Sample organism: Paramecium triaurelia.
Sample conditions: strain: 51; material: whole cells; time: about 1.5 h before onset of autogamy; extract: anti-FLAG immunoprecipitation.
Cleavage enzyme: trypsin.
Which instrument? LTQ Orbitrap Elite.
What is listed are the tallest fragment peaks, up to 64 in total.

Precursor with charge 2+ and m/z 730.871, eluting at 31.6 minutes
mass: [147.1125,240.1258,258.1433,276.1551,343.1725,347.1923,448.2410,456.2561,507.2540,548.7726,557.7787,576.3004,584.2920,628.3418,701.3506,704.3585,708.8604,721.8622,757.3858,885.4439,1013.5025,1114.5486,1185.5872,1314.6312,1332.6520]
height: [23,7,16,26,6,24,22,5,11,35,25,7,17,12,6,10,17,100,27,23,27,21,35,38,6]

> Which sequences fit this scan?
RGELTAEQQTAEK - 99%

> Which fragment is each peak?
- parent-H2O^2+, 721.86
- b12, 1314.63
- b10-H2O^2+, 548.77
- b11, 1185.59
- b7, 757.39
- b9, 1013.50
- y2, 276.16
- b10^2+, 557.78
- y3, 347.19
- y1, 147.11
- b8, 885.44
- y4, 448.24
- b10, 1114.55
- b11-H2O^2+, 584.29
- y2-H2O, 258.14
- b6, 628.34
- b9^2+, 507.25
- y6, 704.36
- y5, 576.30
- b3, 343.17
- b4, 456.26

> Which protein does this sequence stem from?
60S ribosomal protein L6 (POCTA_138.1.T0270252, A0A8S1TQ80, Paramecium octaurelia), residues 128 to 140; it is shared, with other genes numbering 2.

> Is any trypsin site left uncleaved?
Yes, 1: after R1.